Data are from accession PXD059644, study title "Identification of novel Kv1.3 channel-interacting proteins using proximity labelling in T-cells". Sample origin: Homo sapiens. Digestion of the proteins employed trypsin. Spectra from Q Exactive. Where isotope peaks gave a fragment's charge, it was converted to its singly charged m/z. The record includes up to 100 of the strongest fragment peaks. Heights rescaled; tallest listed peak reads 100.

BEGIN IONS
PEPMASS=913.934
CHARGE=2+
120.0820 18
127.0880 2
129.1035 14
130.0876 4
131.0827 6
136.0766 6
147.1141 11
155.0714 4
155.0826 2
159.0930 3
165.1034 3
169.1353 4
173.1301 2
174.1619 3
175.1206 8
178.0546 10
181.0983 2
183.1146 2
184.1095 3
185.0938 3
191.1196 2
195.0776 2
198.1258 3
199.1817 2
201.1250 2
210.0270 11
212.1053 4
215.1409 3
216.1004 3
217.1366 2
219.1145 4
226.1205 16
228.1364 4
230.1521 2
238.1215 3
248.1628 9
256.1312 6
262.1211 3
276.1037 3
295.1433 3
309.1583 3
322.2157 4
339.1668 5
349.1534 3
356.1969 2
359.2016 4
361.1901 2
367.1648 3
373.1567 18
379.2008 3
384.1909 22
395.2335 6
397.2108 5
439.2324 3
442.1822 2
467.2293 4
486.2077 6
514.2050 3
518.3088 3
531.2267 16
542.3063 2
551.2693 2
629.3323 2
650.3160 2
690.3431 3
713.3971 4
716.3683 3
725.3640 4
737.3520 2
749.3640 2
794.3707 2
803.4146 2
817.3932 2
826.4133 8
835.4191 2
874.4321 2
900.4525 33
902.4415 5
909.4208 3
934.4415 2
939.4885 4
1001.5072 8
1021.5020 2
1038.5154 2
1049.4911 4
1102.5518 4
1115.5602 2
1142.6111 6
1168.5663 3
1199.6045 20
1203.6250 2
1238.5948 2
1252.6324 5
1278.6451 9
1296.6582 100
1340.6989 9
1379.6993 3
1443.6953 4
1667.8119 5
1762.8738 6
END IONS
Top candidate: [Carbamidomethyl]-TPQM[Oxidation]PPTTPSSSFFTK
How sure: 70%
Also possible: something unlisted (30%)
Fragment ions: imm F = 120.0820, y1-18 = 129.1035, y1-17 = 130.0876, a1 = 131.0827, y1 = 147.1141, internal PS = 185.0938, internal PQ-28 = 198.1258, internal PQ = 226.1205, a2 = 228.1364, y2-18 = 230.1521, b2-18 = 238.1215, y2 = 248.1628, b2 = 256.1312, internal QM[Oxidation] = 276.1037, a3 = 356.1969, b3-17 = 367.1648, internal PQM[Oxidation] = 373.1567, b3 = 384.1909, y3 = 395.2335, internal PPTT = 397.2108, b4-64 = 467.2293, b4-17 = 514.2050, b4 = 531.2267, y4 = 542.3063, y5 = 629.3323, y6 = 716.3683, y8 = 900.4525, b8-18 = 909.4208, y9 = 1001.5072, y10 = 1102.5518, y11 = 1199.6045, y12-18 = 1278.6451, y12 = 1296.6582, y13-64 = 1379.6993, y13 = 1443.6953